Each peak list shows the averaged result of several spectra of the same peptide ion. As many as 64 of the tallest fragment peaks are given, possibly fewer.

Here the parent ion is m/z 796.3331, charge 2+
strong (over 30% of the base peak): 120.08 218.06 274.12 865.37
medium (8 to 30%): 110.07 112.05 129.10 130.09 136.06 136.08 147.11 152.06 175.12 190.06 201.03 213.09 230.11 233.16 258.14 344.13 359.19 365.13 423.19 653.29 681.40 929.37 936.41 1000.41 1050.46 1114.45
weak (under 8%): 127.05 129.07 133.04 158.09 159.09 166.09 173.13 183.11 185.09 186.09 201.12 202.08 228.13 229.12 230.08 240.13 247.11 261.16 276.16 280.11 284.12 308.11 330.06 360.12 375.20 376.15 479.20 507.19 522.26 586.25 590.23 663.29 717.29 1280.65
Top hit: GC[+57.0215]FLNAPDMYM[+15.9949]EK
Probability correct: 98%
Elemental formula: C68H102N16O22S3 | Monoisotopic mass: 1590.6517 Da | Explained intensity: 71% | From protein: Fructose-1,6-bisphosphatase 1 class 2 (glpX, P0A9C9) | Protein's organism: Escherichia coli
Assignments: 147.11 (y1 +K), 276.16 (y2 +E), 423.19 (y3 +M[+15.9949]), 586.25 (y4 +Y), 717.29 (y5 +M), 929.37 (y7 +PD), 1000.41 (y8 +A), 1114.45 (y9 +N), 218.06 (b2 +GC[+57.0215]), 365.13 (b3 +F), 663.29 (b6 +LNA), 129.10 (y1-H2O), 130.09 (y1-NH3), 258.14 (y2-H2O), 359.19 (y3-CH4SO), 522.26 (y4-CH4SO), 653.29 (y5-CH4SO), 865.37 (y7-CH4SO), 936.41 (y8-CH4SO), 1050.46 (y9-CH4SO), 190.06 (a2), 158.09 (internal NA-CO), 185.09 (internal PD-CO), 186.09 (internal NA), 213.09 (internal PD), 228.13 (internal LN), 233.16 (internal FL-CO), 261.16 (internal FL), 280.11 (internal C[+57.0215]F-CO), 284.12 (internal APD), 308.11 (internal C[+57.0215]F), 344.13 (internal PDM), 375.20 (internal FLN), 507.19 (internal PDMY), 120.08 (imm F), 133.04 (imm C(cam)), 136.08 (imm Y)

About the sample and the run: Species sampled: Escherichia coli. Fragmented using HCD.